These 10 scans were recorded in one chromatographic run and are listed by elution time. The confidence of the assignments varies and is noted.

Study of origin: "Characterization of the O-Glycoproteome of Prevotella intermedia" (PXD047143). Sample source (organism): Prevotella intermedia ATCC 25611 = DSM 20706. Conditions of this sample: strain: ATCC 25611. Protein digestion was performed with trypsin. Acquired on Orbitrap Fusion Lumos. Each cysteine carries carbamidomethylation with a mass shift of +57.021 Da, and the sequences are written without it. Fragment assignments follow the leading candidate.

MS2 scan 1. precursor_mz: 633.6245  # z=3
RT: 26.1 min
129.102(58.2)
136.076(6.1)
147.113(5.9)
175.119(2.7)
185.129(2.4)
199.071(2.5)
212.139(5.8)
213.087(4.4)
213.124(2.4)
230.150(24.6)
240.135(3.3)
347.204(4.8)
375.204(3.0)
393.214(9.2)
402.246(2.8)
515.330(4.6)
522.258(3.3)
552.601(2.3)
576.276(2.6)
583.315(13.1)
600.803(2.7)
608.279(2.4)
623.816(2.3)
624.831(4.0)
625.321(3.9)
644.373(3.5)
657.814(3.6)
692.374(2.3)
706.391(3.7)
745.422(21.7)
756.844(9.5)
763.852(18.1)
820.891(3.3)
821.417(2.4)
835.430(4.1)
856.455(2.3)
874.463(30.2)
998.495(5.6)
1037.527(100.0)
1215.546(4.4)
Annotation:
147.11,y1
692.37,y5
835.43,y6
998.50,y7
1215.55,y9
608.28,y9++
657.81,y10++
763.85,y12++
129.10,y1-H2O
136.08,immonium Y
Sequence: DEKPDVGCYE(+14.02)YRPEK
Estimated probability: 20%
Also possible: DEKPDVGCYEYRPE(+14.02)K [15%]

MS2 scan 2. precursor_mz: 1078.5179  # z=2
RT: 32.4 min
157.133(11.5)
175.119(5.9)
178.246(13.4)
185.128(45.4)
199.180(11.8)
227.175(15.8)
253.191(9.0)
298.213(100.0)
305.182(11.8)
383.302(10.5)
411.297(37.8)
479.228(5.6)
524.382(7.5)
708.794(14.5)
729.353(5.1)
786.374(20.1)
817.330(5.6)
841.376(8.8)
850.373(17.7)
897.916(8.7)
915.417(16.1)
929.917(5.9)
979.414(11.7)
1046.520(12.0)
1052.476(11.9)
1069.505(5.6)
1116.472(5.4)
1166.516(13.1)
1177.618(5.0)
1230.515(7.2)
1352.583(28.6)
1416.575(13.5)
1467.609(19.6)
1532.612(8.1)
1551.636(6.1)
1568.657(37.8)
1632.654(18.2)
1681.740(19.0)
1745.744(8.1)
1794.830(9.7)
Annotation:
175.12,y1
850.37,y8
979.41,y9
1116.47,y10
1230.52,y11
1416.58,y13
708.79,y13++
1632.65,y15
1745.74,y16
929.92,y17++
185.13,b2
298.21,b3
411.30,b4
524.38,b5
1177.62,b11
729.35,y7-CH4SO
786.37,y8-CH4SO
915.42,y9-CH4SO
1052.48,y10-CH4SO
1166.52,y11-CH4SO
1352.58,y13-CH4SO
1467.61,y14-CH4SO
1568.66,y15-CH4SO
1681.74,y16-CH4SO
1794.83,y17-CH4SO
897.92,y17-CH4SO++
157.13,a2
383.30,a4
1046.52,precursor-CH4SO++
1069.51,precursor-H2O++
199.18,II-CO internal
227.18,II internal
Sequence: AIIIITDGENHEGGAE(+14.02)EM(+15.99)AR
Estimated probability: 45%
Also possible: AIIIITDGENHEGGAEE(+14.02)M(+15.99)AR [45%]

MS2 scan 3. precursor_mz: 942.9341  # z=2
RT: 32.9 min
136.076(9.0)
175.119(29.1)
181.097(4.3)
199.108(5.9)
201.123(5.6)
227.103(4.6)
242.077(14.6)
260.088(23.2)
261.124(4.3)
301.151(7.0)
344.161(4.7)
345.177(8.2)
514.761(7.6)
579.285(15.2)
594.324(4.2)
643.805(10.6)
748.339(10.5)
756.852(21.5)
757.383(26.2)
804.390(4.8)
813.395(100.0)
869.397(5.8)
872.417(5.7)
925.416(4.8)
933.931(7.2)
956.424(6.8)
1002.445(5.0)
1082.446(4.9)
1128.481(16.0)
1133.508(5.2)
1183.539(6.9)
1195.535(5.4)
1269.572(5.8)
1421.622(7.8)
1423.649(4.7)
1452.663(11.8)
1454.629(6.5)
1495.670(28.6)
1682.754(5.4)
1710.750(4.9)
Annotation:
175.12,y1
594.32,y4
757.38,y5
872.42,y6
514.76,y7++
579.29,y8++
643.81,y9++
756.85,y11++
813.40,y12++
260.09,b3
1128.48,b10
1710.75,b14
301.15,y2-NH3
1269.57,y9-NH3
1495.67,y11-NH3
748.34,y11-NH3++
804.39,y12-H2O++
242.08,b3-H2O
1682.75,a14
933.93,precursor-H2O++
199.11,PE-CO internal
227.10,PE internal
136.08,immonium Y
Sequence: GSDIPEEERDYYLE(+14.02)R
Estimated probability: 90%
Also possible: none found

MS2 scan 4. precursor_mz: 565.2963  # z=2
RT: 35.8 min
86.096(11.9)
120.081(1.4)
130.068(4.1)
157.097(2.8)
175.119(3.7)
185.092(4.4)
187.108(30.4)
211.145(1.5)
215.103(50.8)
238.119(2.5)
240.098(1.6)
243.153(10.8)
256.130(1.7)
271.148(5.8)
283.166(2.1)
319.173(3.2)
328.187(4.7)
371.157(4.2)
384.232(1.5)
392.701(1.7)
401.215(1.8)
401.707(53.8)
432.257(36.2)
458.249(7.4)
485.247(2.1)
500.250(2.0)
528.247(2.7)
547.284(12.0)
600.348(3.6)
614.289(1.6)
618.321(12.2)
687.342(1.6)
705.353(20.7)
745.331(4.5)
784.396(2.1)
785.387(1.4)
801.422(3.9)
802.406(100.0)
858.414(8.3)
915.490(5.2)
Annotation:
175.12,y1
319.17,y3
432.26,y4
547.28,y5
618.32,y6
705.35,y7
802.41,y8
401.71,y8++
915.49,y9
458.25,y9++
215.10,b2
328.19,b3
687.34,y7-H2O
784.40,y8-H2O
785.39,y8-NH3
392.70,y8-H2O++
187.11,a2
157.10,PS-CO internal
185.09,PS internal
211.15,LP internal
238.12,PSA-H2O internal
256.13,PSA internal
371.16,PSAN(+0.98) internal
86.10,immonium L/I
Sequence: DVLPSAN(+0.98)LGSR
Estimated probability: 99%
Also possible: none found

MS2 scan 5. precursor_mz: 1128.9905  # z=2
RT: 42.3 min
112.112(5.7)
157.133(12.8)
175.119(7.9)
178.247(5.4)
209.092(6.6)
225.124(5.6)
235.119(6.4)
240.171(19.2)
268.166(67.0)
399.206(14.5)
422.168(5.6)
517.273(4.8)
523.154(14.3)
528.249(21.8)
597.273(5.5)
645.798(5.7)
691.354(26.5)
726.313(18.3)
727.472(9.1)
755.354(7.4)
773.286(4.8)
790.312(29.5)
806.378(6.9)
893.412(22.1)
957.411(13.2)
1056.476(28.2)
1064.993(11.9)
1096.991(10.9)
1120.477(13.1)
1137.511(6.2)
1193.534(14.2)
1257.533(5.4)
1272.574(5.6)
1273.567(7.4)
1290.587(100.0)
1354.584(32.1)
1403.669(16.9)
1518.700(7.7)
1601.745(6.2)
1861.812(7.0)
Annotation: no ion series assigned
Sequence: not identified

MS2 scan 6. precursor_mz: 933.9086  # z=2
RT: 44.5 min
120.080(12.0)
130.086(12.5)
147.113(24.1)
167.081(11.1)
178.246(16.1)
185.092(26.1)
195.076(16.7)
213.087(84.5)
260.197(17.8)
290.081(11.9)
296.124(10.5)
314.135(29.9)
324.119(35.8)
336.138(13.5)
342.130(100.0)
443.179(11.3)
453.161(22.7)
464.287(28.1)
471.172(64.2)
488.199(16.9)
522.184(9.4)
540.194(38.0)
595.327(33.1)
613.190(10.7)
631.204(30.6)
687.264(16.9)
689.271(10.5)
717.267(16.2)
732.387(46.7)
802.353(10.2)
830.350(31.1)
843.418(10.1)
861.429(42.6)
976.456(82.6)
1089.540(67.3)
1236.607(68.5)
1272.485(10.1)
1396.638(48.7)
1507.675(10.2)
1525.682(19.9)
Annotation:
147.11,y1
260.20,y2
464.29,y4
595.33,y5
732.39,y6
861.43,y7
976.46,y8
1089.54,y9
1236.61,y10
1396.64,y11
1525.68,y12
213.09,b2
342.13,b3
471.17,b4
631.20,b5
1272.49,b10
130.09,y1-NH3
843.42,y7-H2O
1507.68,y12-H2O
195.08,b2-H2O
324.12,b3-H2O
453.16,b4-H2O
613.19,b5-H2O
185.09,a2
314.14,a3
443.18,a4
290.08,EC internal
336.14,MGF internal
120.08,immonium F
Sequence: (+26.02)-EGEECFIDEHMGFIK
Estimated probability: 85%
Also possible: none found

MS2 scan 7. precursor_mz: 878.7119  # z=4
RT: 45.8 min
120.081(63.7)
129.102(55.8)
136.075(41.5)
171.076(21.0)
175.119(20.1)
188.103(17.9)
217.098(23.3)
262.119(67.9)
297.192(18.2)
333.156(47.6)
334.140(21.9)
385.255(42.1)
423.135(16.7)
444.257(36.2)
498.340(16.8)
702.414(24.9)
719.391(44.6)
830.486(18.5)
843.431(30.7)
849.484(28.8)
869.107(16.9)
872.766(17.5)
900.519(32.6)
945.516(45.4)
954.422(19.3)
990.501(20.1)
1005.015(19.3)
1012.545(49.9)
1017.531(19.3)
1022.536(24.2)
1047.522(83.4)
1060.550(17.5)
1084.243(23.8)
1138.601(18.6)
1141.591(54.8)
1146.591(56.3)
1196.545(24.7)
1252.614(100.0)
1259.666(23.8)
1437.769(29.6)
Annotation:
175.12,y1
444.26,y4
843.43,y8
990.50,y9
1047.52,y10
1146.59,y11
1259.67,y12
1022.54,y28+++
262.12,b2
333.16,b3
120.08,immonium F
Sequence: FNAIDENLQSHLRIGMNKGLIVGFGNLDTPAR via the M+1 peak
Estimated probability: 85%
Also possible: none found

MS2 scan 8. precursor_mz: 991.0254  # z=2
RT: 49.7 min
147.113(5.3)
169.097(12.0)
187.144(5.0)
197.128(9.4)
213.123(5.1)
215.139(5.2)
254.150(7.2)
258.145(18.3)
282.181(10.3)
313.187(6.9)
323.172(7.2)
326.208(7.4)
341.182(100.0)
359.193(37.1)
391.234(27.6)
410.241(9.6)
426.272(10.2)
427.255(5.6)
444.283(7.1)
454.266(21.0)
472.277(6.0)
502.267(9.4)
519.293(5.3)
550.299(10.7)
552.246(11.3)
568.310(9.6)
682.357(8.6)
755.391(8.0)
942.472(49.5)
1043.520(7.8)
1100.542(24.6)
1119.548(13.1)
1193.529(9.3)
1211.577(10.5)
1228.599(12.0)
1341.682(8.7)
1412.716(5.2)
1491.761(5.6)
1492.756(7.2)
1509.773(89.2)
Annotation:
147.11,y1
391.23,y3
519.29,y4
682.36,y5
942.47,y7
1043.52,y8
1100.54,y9
1228.60,y10
1341.68,y11
1412.72,y12
1509.77,y13
755.39,y13++
258.15,b3
359.19,b4
472.28,b5
502.27,y4-NH3
1211.58,y10-NH3
1491.76,y13-H2O
1492.76,y13-NH3
341.18,b4-H2O
454.27,b5-H2O
444.28,a5
169.10,PA internal
187.14,LT-CO internal
197.13,LT-H2O internal
215.14,LT internal
282.18,IPA internal
313.19,ALQ internal
410.24,PALQ internal
552.25,PYYQ internal
568.31,PALQGT internal
Sequence: SGLTIPALQGTPYYQPFK
Estimated probability: 99%
Also possible: none found

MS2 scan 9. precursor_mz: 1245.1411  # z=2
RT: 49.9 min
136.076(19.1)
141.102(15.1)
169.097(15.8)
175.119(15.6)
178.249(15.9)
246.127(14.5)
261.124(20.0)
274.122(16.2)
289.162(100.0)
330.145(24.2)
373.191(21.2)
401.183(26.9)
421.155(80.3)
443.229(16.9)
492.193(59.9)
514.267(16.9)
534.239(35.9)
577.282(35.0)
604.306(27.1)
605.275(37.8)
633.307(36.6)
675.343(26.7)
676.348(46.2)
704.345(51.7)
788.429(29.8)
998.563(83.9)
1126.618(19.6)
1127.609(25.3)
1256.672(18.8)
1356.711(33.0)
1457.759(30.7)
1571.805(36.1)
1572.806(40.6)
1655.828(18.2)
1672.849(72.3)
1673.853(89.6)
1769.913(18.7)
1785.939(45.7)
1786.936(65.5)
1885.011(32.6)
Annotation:
175.12,y1
289.16,y2
604.31,y5
675.34,y6
788.43,y7
998.56,y9
1127.61,y10
1356.71,y12
1457.76,y13
1571.81,y14
1672.85,y15
1785.94,y16
1885.01,y17
169.10,b2
492.19,b4
605.28,b5
704.35,b6
1655.83,y15-NH3
141.10,a2
577.28,a5
676.35,a6
246.13,CI-CO internal
261.12,PY internal
274.12,CI internal
373.19,CIV internal
421.16,PYC internal
534.24,PYCI internal
633.31,PYCIV internal
136.08,immonium Y
1572.81,y14 iso1
1673.85,y15 iso1
1786.94,y16 iso1
Sequence: APYCIVITNTTQQ(+0.98)PILASLDNR
Estimated probability: 60%
Also possible: APYCIVITNTTQ(+0.98)QPILASLDNR [35%]

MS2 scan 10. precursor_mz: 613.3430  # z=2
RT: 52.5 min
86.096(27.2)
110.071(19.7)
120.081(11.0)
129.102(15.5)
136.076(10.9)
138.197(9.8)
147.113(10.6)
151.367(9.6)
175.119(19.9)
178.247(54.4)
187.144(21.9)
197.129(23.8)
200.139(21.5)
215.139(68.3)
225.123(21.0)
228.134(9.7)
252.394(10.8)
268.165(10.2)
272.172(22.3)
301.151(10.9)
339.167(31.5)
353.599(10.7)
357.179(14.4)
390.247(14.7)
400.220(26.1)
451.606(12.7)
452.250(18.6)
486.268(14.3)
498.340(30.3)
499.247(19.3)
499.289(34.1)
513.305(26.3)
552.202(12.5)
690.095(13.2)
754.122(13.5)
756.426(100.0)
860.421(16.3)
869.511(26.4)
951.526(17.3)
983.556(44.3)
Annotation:
175.12,y1
272.17,y2
498.34,y4
756.43,y6
869.51,y7
983.56,y8
357.18,b3
225.12,b2-H2O
339.17,b3-H2O
452.25,b4-H2O
215.14,a2
200.14,IN-CO internal
228.13,IN internal
86.10,immonium L/I
Sequence: EINIE(+14.02)DLLPR
Estimated probability: 70%
Also possible: EINIED(+14.02)LLPR [20%]